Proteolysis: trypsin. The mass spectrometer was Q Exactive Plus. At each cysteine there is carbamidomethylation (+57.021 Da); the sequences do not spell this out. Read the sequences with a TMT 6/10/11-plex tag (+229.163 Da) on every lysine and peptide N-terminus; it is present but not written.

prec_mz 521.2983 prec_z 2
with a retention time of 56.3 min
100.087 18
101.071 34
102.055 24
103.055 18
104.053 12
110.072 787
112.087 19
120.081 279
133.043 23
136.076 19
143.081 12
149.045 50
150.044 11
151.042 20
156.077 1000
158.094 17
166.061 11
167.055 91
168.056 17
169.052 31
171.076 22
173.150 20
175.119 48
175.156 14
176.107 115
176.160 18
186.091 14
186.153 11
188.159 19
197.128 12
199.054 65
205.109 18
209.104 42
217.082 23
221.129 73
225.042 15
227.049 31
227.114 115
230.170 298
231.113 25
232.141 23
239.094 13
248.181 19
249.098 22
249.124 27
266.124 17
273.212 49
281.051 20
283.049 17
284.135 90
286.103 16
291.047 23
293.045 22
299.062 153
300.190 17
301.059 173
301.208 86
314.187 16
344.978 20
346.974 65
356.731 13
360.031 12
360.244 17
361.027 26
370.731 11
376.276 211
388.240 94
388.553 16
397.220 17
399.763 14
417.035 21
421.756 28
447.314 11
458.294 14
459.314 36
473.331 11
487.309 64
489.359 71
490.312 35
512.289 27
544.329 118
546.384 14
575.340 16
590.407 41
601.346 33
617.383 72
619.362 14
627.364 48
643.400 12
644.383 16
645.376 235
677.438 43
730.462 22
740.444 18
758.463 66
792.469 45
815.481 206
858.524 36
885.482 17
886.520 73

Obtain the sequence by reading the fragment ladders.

For the precursor at m/z 521.2983 in charge state 2+, the neutral mass is 1040.582 Da.

y ladder (C-terminus first), start = water + proton (19.018):
y1 156.077: +137.059 = H
y2 227.114: +71.037 = A
y3 284.135: +57.021 = G
y4 397.220: +113.085 = L/I
Difference between MH+ and the last y ion: 644.37 = residues left unassigned

We read the b series from the N-terminus, starting from a proton (1.007):
b1 301.208: +300.201 = A with the terminal +229.16
b2 388.240: +87.032 = S
b3 487.309: +99.069 = V
b4 544.329: +57.020 = G
b5 645.376: +101.047 = T
b6 758.463: +113.087 = L/I
b7 815.481: +57.018 = G
b8 886.520: +71.039 = A
The last b ion falls 137.06 short of MH+ minus water, which corresponds to H

Spectrum assigned to ASVGTLGAH (calc. 1040.582 Da). Note that the steps do not separate L from I.

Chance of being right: 99%
Fragment assignments: 110.072 (immonium H); 156.077 (y1); 209.104 (y2-H2O); 227.114 (y2); 230.170 (whole tag); 266.124 (y3-H2O); 273.212 (a1); 284.135 (y3); 301.208 (b1); 360.244 (a2); 388.240 (b2); 397.220 (y4); 459.314 (a3); 487.309 (b3); 512.289 (parent-H2O++); 544.329 (b4); 617.383 (a5); 627.364 (b5-H2O); 645.376 (b5); 730.462 (a6); 740.444 (b6-H2O); 758.463 (b6); 815.481 (b7); 858.524 (a8); 886.520 (b8)